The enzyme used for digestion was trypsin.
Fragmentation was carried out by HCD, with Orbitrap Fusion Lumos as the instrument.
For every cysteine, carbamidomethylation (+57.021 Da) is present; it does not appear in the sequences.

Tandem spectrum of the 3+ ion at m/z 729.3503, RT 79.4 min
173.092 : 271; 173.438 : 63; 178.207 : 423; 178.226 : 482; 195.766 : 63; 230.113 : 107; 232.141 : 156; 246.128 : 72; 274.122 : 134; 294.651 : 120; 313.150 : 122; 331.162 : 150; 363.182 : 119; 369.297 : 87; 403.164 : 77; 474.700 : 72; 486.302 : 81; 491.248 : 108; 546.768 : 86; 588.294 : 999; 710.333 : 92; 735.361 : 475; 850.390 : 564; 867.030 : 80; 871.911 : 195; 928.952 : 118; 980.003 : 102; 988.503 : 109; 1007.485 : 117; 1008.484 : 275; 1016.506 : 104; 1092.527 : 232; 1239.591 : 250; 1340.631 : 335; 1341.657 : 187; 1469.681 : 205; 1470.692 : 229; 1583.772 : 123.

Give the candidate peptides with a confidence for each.
TAGTICLETFK(+114.04)DFPQMGR
Confidence: very high

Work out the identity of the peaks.
588.294 [y5], 850.390 [y7], 735.361 [y6], 1340.631 [y10], 173.092 [b2], 1239.591 [y9], 1092.527 [y8], 1470.692 [y11 M+1], 1469.681 [y11], 871.911 [y13++], 232.141 [y2], 331.162 [b4], 274.122 [int(IC)], 313.150 [b4-H2O], 294.651 [y5++], 363.182 [y3], 1007.485 [y16++], 491.248 [y4], 230.113 [b3], 546.768 [y8++], 403.164 [int(CLE)], 246.128 [y4++]

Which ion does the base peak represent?
The peak at m/z 588.294 is assigned to y5, which represents the last 5 residues (PQMGR), charge 1+.

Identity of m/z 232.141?
Peak m/z 232.141 -> y2: the last 2 residues (GR), charge 1+.

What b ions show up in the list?
b2, b3 and b4.

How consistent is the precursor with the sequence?
m/z calculated: 729.3505. Resulting error: -0.2 ppm.